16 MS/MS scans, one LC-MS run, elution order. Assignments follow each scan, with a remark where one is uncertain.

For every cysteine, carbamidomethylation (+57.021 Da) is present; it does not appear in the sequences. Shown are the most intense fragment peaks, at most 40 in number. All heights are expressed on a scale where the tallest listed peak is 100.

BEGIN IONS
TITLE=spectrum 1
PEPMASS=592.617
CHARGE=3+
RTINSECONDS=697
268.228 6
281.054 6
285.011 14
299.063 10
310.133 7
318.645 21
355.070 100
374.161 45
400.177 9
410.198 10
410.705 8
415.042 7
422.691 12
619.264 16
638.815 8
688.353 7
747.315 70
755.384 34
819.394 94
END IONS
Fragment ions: y7 = 819.394, b6 = 747.315, b6++ = 374.161, b5 = 619.264, b7++ = 422.691, y7++ = 410.198, b5++ = 310.133
Top candidate: HHETNQPIPAEM[Oxidation]VEK
Estimated probability: 0.90
Other possibilities: none close
Modified residues: oxidation on M12 | Calculated monoisotopic mass: 1774.8308 Da | Matched intensity: 52% | Taxon: Myxococcus xanthus

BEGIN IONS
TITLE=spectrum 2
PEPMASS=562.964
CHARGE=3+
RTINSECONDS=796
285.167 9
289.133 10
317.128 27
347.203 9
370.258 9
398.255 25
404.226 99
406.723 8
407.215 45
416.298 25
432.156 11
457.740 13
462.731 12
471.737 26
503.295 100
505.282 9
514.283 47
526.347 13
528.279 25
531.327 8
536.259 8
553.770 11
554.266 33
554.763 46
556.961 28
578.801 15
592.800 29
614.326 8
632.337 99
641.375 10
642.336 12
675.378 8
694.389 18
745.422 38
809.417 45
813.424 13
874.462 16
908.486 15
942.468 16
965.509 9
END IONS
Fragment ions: y5 = 503.295, y4 = 404.226, y6 = 632.337, b7++ = 407.215, y7 = 745.422, b10++ = 592.800, prec-H2O+++ = 556.961, b8++ = 471.737, b3 = 398.255, b9++ = 528.279, y8 = 874.462, b8 = 942.468, b7 = 813.424, b4 = 526.347, b11++ = 642.336, b8-H2O++ = 462.731, b5 = 641.375, y3 = 347.203, a3 = 370.258, b2 = 285.167, y6-H2O = 614.326
Top candidate: RQLKDGDELEVGATR
Estimated probability: 0.99
Other possibilities: none close
Modified residues: none | Calculated monoisotopic mass: 1685.8697 Da | Matched intensity: 64% | Taxon: Myxococcus xanthus

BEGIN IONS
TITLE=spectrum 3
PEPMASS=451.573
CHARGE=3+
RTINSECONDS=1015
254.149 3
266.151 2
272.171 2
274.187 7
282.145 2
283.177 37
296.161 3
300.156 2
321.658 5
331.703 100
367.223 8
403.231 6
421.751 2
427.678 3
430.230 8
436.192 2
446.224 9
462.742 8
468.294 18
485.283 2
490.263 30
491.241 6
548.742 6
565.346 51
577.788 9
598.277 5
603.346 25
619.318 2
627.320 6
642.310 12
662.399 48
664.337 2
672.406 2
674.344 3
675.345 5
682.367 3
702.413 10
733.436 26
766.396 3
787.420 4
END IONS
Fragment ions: y10++ = 577.788, y4 = 446.224, y8++ = 462.742, y11++ = 627.320, y7 = 787.420
Top candidate: VVTEHDILPSDK
Estimated probability: 0.90
Other possibilities: none close
Modified residues: none | Calculated monoisotopic mass: 1351.6983 Da | Matched intensity: 7% | Taxon: Myxococcus xanthus
Looks chimeric with: EAVLSEVR [z=2] - y2 = 274.187, b3 = 300.156, y3 = 403.231, y4 = 490.263, y5 = 603.346, y6 = 702.413

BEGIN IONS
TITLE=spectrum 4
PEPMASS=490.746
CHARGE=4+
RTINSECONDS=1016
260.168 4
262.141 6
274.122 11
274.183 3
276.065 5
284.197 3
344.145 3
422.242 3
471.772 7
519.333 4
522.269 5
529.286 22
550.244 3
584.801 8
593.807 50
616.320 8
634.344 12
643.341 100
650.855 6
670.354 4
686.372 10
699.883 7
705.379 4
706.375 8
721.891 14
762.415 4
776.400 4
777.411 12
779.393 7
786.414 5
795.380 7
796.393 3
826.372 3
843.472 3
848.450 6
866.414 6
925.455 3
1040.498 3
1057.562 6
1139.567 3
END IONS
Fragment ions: y14++ = 721.891, y15-H2O++ = 777.411, b2 = 274.122, y13++ = 686.372, y12++ = 650.855, y15++ = 786.414, y4++ = 260.168, y4 = 519.333, y7 = 762.415, y8-H2O++ = 422.242, b10++ = 550.244, y8-H2O = 843.472
Top candidate: LCDEAAARPDVGADFKPK
Estimated probability: 0.99
Other possibilities: none close
Modified residues: only the fixed ones | Calculated monoisotopic mass: 1958.9520 Da | Matched intensity: 21% | Taxon: Myxococcus xanthus

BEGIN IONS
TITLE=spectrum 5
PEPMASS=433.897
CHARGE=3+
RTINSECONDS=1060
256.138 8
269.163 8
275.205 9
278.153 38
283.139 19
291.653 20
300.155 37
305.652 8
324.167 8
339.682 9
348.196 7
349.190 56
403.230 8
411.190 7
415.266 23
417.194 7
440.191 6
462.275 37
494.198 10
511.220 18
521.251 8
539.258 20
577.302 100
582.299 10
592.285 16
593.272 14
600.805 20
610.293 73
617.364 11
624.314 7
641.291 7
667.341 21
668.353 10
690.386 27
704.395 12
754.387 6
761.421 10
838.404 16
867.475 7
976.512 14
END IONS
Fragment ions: y5 = 577.302, b6 = 610.293, y3 = 349.190, y2 = 278.153, y4 = 462.275, int(ALD) = 300.155, y6 = 690.386, y11++ = 600.805, b5 = 539.258, b6-H2O = 592.285, b8 = 838.404, b6-NH3 = 593.272, y9 = 976.512, y7 = 761.421, a6 = 582.299, b6++ = 305.652, b3 = 324.167, b5-H2O = 521.251, b8-NH3++ = 411.190, int(SHSQ) = 440.191
Top candidate: VSHSQALDIAMK
Estimated probability: 0.99
Other possibilities: none close
Modified residues: none | Calculated monoisotopic mass: 1298.6653 Da | Matched intensity: 70% | Taxon: Myxococcus xanthus

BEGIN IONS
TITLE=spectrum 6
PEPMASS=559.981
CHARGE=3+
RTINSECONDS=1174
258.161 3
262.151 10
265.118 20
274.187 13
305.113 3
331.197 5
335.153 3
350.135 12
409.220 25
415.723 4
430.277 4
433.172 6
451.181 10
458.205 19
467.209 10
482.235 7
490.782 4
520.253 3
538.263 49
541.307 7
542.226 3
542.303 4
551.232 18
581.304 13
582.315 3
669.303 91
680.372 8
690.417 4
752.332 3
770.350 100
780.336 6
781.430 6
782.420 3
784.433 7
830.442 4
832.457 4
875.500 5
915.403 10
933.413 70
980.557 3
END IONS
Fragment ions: y5 = 581.304, y6 = 680.372, y4 = 482.235, b7 = 784.433, y7 = 781.430, b9-H2O++ = 490.782, b9-H2O = 980.557
Top candidate: IVREGTQLTVVSYGR
Estimated probability: 0.90
Other possibilities: none close
Modified residues: none | Calculated monoisotopic mass: 1676.9210 Da | Matched intensity: 8% | Taxon: Myxococcus xanthus
Looks chimeric with: GEYTMEFSR [z=2] - y2 = 262.151, b3 = 350.135, y3 = 409.220, b4 = 451.181, y4 = 538.263, y5 = 669.303, y6 = 770.350, y7 = 933.413

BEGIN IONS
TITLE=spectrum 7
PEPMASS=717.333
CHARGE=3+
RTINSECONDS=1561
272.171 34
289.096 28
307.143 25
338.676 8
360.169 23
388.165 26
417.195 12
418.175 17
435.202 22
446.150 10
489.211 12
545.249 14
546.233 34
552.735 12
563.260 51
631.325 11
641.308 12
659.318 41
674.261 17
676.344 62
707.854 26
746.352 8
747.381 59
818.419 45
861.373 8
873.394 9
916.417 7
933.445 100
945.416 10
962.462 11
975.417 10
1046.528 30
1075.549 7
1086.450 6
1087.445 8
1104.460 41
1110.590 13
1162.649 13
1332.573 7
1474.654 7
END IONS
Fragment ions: y8 = 933.445, y5 = 676.344, y6 = 747.381, y4 = 563.260, y7 = 818.419, b11 = 1104.460, b7 = 659.318, b6 = 546.233, y9 = 1046.528, b3 = 289.096, b4 = 388.165, y2 = 307.143, a4 = 360.169, y3 = 435.202, y3-NH3 = 418.175, y4-H2O = 545.249, b5 = 489.211, b7-H2O = 641.308, a7 = 631.325, b10 = 975.417, int(SDNE) = 446.150, b11-NH3 = 1087.445, b9 = 861.373, b8 = 746.352, y5++ = 338.676, y8-NH3 = 916.417, b15 = 1474.654, b13 = 1332.573, b11-H2O = 1086.450
Top candidate: ACGVTGLSDNELDAAIQQCK
Estimated probability: 0.99
Other possibilities: none close
Modified residues: only the fixed ones | Calculated monoisotopic mass: 2148.9780 Da | Matched intensity: 82% | Taxon: Myxococcus xanthus

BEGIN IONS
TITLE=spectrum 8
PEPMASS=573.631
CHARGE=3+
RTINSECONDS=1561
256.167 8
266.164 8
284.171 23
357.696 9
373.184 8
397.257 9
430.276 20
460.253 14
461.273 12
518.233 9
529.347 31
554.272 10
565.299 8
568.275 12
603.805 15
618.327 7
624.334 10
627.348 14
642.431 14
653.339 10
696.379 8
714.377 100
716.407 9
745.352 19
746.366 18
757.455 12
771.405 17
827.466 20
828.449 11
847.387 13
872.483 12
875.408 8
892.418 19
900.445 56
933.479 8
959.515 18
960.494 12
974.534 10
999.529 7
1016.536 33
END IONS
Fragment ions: y6 = 714.377, y2 = 284.171, y7 = 827.466, b7 = 892.418, b6 = 745.352, y5 = 627.348, y8 = 974.534, b4 = 518.233, y3 = 397.257, y6++ = 357.696, b7-NH3 = 875.408, y2-H2O = 266.164, y6-H2O = 696.379
Top candidate: LQEM[Oxidation]LNFISTEIHK
Estimated probability: 0.99
Other possibilities: none close
Modified residues: oxidation on M4 | Calculated monoisotopic mass: 1717.8709 Da | Matched intensity: 39% | Taxon: Myxococcus xanthus
Looks chimeric with: FVEFYGSGLK [z=2] - y5 = 461.273, y6 = 624.334, y7 = 771.405, y8 = 900.445

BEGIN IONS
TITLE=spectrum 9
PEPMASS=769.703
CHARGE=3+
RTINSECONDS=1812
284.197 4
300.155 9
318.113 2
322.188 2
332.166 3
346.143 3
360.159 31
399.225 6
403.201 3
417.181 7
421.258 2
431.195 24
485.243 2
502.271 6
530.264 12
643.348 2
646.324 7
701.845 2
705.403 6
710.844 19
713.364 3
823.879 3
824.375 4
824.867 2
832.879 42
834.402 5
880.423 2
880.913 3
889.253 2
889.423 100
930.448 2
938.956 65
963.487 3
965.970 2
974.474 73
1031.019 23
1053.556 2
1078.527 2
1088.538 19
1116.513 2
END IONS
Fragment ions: y15++ = 889.423, y17++ = 974.474, y16++ = 938.956, y14++ = 832.879, b3 = 360.159, b4 = 431.195, y18++ = 1031.019, y12++ = 710.844, y19++ = 1088.538, b5 = 530.264, int(DIA) = 300.155, y11++ = 646.324, int(DIAV) = 399.225, y6 = 705.403, a5 = 502.271, int(IAV) = 284.197, y14-H2O++ isotope = 824.375, a3 = 332.166, a4 = 403.201, y14-H2O++ = 823.879, y8 = 963.487, y15-NH3++ = 880.913, y3 = 421.258, y9 = 1078.527, y17-NH3++ = 965.970, y16-NH3++ = 930.448, y2 = 322.188, y15-H2O++ = 880.423, b6 = 643.348, y12-H2O++ = 701.845
Top candidate: MDIAVIEDEGRDEEGNLVFR
Estimated probability: 0.99
Other possibilities: none close
Modified residues: none | Calculated monoisotopic mass: 2306.0849 Da | Matched intensity: 94% | Taxon: Myxococcus xanthus

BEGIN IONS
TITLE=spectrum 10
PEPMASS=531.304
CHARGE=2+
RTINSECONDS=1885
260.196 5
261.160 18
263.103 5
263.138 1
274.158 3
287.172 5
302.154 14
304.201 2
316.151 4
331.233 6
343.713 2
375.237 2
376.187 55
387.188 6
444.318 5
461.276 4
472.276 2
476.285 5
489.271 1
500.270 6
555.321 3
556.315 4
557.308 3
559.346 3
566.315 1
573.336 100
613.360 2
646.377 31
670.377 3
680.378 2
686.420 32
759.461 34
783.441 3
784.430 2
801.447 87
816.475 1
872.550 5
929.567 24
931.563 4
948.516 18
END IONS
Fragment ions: y5 = 573.336, y7 = 801.447, b3 = 376.187, y6 = 686.420, y8 = 948.516, b2 = 261.160, int(FD) = 263.103, y5++ = 287.172, y4 = 476.285, a4 = 461.276, y5-NH3 = 556.315, y5-H2O = 555.321, y7-H2O = 783.441, y6++ = 343.713, y3 = 375.237, b4 = 489.271
Top candidate: LFDLPTSLR
Estimated probability: 0.99
Other possibilities: none close
Modified residues: none | Calculated monoisotopic mass: 1060.5917 Da | Matched intensity: 67% | Taxon: Myxococcus xanthus

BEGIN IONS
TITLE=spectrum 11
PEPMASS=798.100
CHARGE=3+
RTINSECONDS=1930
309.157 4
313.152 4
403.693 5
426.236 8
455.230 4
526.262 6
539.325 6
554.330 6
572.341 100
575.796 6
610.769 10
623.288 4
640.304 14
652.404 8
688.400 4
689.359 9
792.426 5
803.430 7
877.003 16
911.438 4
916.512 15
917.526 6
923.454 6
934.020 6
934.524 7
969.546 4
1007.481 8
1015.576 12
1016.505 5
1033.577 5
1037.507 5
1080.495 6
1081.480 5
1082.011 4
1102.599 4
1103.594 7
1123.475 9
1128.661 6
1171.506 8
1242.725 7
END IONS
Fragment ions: y16++ = 877.003, y8 = 916.512, b6 = 640.304, y9 = 1015.576, y11 = 1242.725, y17++ isotope = 934.524, y7 = 803.430, b9 = 923.454, y10 = 1128.661, y17++ = 934.020, b5 = 526.262, prec-NH3+++ = 792.426, y19++ = 1033.577, b10 = 1037.507, b6-NH3 = 623.288, y18++ = 969.546, b4 = 455.230, y6 = 688.400, b3-H2O = 309.157
Top candidate: PTQQANPSVNLNLVLDQVAKDK
Estimated probability: 0.99
Other possibilities: none close
Modified residues: none | Calculated monoisotopic mass: 2391.2758 Da | Matched intensity: 38% | Taxon: Myxococcus xanthus

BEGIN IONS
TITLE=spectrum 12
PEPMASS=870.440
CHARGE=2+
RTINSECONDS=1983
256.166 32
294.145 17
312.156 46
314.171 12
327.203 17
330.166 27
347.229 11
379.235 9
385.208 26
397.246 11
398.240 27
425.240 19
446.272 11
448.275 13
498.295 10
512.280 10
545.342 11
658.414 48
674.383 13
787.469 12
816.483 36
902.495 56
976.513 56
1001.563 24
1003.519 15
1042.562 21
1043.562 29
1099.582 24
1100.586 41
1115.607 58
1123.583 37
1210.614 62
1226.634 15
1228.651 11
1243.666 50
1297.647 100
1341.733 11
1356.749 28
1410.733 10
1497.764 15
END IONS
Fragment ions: y12 = 1297.647, y11 = 1210.614, y9 = 976.513, y6 = 658.414, b3-H2O = 312.156, y10 = 1123.583, y8 = 816.483, b3 = 330.166, b4-H2O = 425.240, y14 = 1497.764, y4 = 448.275, y3 = 347.229, y13 = 1410.733
Top candidate: ELSISSFCGTPLTSLK
Estimated probability: 0.90
Other possibilities: none close
Modified residues: only the fixed ones | Calculated monoisotopic mass: 1738.8811 Da | Matched intensity: 44% | Taxon: Myxococcus xanthus
Looks chimeric with: ALAELQNVDLEVASLR [z=2] - b3 = 256.166, b4 = 385.208, y4 = 446.272, b5 = 498.295, y5 = 545.342, y6 = 674.383, y7 = 787.469, y8 = 902.495, y9 = 1001.563, y10 = 1115.607, y11 = 1243.666, y12 = 1356.749

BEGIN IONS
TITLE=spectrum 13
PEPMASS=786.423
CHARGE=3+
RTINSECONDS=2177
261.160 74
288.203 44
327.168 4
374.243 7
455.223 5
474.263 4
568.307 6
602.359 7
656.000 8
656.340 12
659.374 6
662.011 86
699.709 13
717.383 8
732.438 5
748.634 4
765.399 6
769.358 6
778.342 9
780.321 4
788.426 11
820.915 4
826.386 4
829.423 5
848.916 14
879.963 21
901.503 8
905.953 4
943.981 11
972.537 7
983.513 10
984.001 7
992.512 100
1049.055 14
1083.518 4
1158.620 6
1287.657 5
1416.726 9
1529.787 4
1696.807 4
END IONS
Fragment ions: y17++ = 992.512, y17+++ = 662.011, b2 = 261.160, y2 = 288.203, y15++ = 879.963, y18++ = 1049.055, y16++ = 943.981, y7 = 788.426, y17-H2O++ = 983.513, y12 = 1416.726, y6 = 717.383, y8 = 901.503, y17-NH3++ = 984.001, y9 = 972.537, y5 = 602.359, b3 = 374.243, y10 = 1158.620, int(PQTQL) = 568.307, y13++ = 765.399, int(PQTQ) = 455.223, y14++ = 829.423, y11 = 1287.657, int(PQT) = 327.168, y4 = 474.263, y13 = 1529.787, y14-NH3++ = 820.915
Top candidate: LFLPQTQLEEWALADKADLR
Estimated probability: 0.99
Other possibilities: none close
Modified residues: none | Calculated monoisotopic mass: 2356.2427 Da | Matched intensity: 83% | Taxon: Myxococcus xanthus

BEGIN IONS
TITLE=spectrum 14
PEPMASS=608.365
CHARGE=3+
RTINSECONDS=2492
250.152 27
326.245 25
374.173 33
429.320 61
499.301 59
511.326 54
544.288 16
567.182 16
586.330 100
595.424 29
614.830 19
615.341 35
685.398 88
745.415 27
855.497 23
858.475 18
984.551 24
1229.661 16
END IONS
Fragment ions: y5 = 586.330, y6 = 685.398, y4 = 499.301, int(PFE) = 374.173, b6 = 595.424, y4++ = 250.152, b3 = 326.245, y9 = 984.551, y8 = 855.497, y11++ = 614.830
Top candidate: VLLLGVPFEGIVSPVQR
Estimated probability: 0.90
Other possibilities: none close
Modified residues: none | Calculated monoisotopic mass: 1822.0717 Da | Matched intensity: 64% | Taxon: Myxococcus xanthus

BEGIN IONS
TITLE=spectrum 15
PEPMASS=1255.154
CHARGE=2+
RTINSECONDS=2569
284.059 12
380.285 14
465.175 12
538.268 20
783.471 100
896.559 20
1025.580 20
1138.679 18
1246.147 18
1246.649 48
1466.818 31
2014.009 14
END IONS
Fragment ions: y7 = 783.471, prec-H2O++ isotope = 1246.649, y13 = 1466.818, y8 = 896.559, prec-H2O++ = 1246.147, y10 = 1138.679
Top candidate: QQAGLGMEEVAEQLEIPVEVLAR
Estimated probability: 0.60
Other possibilities: none close

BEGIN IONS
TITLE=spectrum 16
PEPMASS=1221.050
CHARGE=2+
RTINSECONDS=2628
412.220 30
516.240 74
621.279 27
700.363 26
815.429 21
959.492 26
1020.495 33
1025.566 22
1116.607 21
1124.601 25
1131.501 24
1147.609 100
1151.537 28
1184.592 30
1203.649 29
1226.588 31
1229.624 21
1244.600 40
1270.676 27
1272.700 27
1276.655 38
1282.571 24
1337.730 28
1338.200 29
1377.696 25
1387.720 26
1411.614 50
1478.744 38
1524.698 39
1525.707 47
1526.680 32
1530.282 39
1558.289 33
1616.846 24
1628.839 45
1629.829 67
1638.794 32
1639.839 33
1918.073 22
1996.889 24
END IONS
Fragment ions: y12 = 1411.614, y13 isotope = 1525.707, y13 = 1524.698, y9 = 1020.495, y10 = 1151.537, y5 = 621.279, y11 = 1282.571
Top candidate: MNSIDDQIIEMMNTALDETEK
Estimated probability: 0.90
Other possibilities: none close
Modified residues: none | Calculated monoisotopic mass: 2440.0808 Da | Matched intensity: 18% | Taxon: Myxococcus xanthus

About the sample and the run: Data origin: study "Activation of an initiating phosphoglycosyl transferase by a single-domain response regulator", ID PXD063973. The sample material stems from Myxococcus xanthus DK 1622. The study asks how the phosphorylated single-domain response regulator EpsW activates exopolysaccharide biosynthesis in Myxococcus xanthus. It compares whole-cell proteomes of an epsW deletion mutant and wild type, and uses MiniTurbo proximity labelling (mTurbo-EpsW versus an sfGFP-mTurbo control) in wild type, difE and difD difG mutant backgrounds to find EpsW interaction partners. The sample: strain: DK1622 background; material: cells. Digestion protease: trypsin. Peptides were fragmented with HCD and the spectra were recorded on Orbitrap Exploris 480.